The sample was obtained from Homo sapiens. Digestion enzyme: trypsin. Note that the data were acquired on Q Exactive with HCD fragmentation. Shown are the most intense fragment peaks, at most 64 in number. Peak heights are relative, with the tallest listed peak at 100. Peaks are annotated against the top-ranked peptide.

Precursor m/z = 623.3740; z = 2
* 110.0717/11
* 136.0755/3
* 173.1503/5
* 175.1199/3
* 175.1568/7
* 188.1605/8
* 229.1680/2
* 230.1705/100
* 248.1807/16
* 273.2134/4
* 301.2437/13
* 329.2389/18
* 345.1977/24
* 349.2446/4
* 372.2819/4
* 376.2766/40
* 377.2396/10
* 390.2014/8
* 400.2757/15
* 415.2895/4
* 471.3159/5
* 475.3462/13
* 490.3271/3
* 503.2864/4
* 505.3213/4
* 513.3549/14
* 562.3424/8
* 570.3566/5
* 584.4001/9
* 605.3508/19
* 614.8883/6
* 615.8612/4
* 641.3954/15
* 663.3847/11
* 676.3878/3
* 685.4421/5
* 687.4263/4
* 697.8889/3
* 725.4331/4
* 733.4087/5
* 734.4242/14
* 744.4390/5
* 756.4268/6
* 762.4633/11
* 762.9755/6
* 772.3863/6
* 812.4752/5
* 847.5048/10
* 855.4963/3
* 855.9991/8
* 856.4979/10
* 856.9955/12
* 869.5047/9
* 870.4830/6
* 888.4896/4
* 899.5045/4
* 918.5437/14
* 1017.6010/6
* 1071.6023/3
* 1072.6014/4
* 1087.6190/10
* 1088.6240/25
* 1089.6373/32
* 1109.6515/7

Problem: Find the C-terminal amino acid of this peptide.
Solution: Lysine [K].

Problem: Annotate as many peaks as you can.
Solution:
y1	376.28
y3	570.36
y4	641.40
y5	756.43
y6	869.50
b1	377.24
b2	490.33
b3	605.35
b4	676.39
b5	733.41
a1	349.24
immonium H	110.07
intact tag	230.17

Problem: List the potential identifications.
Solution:
1. [TMT6plex]-FLDAGHK[TMT6plex] (confidence 0.99)

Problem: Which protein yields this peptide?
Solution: Protein disulfide-isomerase A3 (PDIA3, P30101), residues 290 to 296.

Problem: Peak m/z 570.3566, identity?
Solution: The peak at m/z 570.3566 is the ion y3, which here means the last 3 residues (GHK), charge 1+.